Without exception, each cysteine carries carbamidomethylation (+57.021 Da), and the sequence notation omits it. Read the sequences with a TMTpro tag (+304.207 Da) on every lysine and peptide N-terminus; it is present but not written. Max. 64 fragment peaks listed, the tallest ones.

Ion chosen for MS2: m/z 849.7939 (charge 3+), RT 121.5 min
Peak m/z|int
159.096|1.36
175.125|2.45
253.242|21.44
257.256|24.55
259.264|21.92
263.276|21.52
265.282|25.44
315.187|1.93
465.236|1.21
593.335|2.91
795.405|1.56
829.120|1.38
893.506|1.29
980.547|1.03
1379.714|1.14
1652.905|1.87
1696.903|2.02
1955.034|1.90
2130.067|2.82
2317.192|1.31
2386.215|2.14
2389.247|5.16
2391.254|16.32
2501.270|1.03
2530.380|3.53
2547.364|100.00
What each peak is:
593.335	y5
795.405	y7
2130.067	y16
1955.034	b12
2547.364	prec
Best hit: ITNEKGECIVSDFTIGR
Probability correct: 60%

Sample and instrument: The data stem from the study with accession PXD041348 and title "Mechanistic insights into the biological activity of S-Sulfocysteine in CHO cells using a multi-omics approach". Sample origin: Cricetulus griseus. Sample conditions: run type: fraction series; strain: CHO-K1 GS; material: cells; extract: tryptic peptides, high pH reversed-phase fraction; fraction: fraction 3. Peptides were produced with trypsin as the protease. Run on timsTOF Pro.